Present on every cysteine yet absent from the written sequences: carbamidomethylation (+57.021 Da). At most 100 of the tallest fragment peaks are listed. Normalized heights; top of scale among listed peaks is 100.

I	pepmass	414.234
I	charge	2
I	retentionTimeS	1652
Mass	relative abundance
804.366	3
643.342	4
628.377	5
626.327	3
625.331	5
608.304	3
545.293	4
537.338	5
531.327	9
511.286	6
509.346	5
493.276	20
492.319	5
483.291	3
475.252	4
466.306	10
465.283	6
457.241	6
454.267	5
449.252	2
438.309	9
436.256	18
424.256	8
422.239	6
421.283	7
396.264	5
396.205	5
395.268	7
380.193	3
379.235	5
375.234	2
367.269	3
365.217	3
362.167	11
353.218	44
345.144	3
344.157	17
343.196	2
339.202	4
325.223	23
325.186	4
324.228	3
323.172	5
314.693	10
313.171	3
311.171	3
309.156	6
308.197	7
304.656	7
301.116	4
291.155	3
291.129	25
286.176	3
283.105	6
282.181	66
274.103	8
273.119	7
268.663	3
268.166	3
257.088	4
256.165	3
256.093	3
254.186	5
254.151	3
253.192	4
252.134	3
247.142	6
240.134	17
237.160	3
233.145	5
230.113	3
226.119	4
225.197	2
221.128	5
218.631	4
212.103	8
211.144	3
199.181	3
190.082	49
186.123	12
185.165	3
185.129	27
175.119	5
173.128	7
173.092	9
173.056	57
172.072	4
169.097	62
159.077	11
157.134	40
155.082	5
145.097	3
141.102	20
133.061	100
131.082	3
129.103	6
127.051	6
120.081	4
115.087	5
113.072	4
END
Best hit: LAPALATGN
Posterior probability: 99%
Modified residues: none
Formula: C36H62N10O12
Bonds covered: 7 of 8
Taxon: Homo sapiens
Order not shown by the fragments: L1-A2
Explained peaks: 131.082 (internal TG-CO); 133.061 (y1); 141.102 (internal AP-CO); 145.097 (internal AT-CO); 155.082 (internal AT-H2O); 157.134 (a2); 159.077 (internal TG); 169.097 (internal AP); 172.072 (y2-H2O); 173.056 (y2-NH3); 173.092 (internal AT); 185.129 (b2); 190.082 (y2); 212.103 (internal ATG-H2O); 230.113 (internal ATG); 240.134 (internal APA); 254.186 (a3); 256.165 (internal ALA); 268.166 (internal LAT-H2O); 273.119 (y3-H2O); 274.103 (y3-NH3); 282.181 (b3); 286.176 (internal LAT); 291.129 (y3); 325.223 (a4); 343.196 (internal LATG); 344.157 (y4-H2O); 345.144 (y4-NH3); 353.218 (b4); 362.167 (y4); 438.309 (a5); 454.267 (internal PALAT); 457.241 (y5-H2O); 466.306 (b5); 475.252 (y5); 509.346 (a6); 511.286 (internal PALATG); 537.338 (b6); 625.331 (y7-H2O); 643.342 (y7)

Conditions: Sampled organism(s): Homo sapiens. The spectra were recorded with HCD fragmentation.